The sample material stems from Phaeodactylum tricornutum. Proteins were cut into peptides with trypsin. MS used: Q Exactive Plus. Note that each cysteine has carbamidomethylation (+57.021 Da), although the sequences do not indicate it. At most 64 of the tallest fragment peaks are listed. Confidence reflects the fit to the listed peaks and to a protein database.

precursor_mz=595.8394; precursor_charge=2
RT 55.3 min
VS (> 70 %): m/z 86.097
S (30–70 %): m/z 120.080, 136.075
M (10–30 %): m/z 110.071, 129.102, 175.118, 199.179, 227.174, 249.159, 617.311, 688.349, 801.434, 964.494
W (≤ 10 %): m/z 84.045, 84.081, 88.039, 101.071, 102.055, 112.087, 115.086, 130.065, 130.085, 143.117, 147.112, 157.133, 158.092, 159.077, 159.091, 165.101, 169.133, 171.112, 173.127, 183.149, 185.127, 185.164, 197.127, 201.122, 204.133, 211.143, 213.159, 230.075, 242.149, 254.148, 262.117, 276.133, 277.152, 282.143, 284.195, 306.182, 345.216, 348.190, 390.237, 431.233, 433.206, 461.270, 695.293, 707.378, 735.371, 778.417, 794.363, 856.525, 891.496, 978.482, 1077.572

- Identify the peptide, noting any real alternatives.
  1) ILYIAWGAQR (confidence 0.99)

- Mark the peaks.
  - immonium L/I, 86.097
- immonium Y, 136.075
- a2, 199.179
- y6, 688.349
- y8, 964.494
- b2, 227.174
- y1, 175.118
- internal-LY-CO, 249.159
- y5, 617.311
- y7, 801.434
- immonium Q-NH3, 84.045
- y4, 431.233
- internal-LY, 277.152
- immonium W, 159.091
- b3, 390.237
- immonium Q, 101.071
- internal-IA, 185.127
- y9, 1077.572
- internal-IA-CO, 157.133
- internal-YIA, 348.190
- y1-NH3, 158.092
- internal-LYIA, 461.270
- immonium R-NH3, 112.087

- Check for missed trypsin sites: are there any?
  Zero.

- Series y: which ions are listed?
  y1, y4, y5, y6, y7, y8 and y9.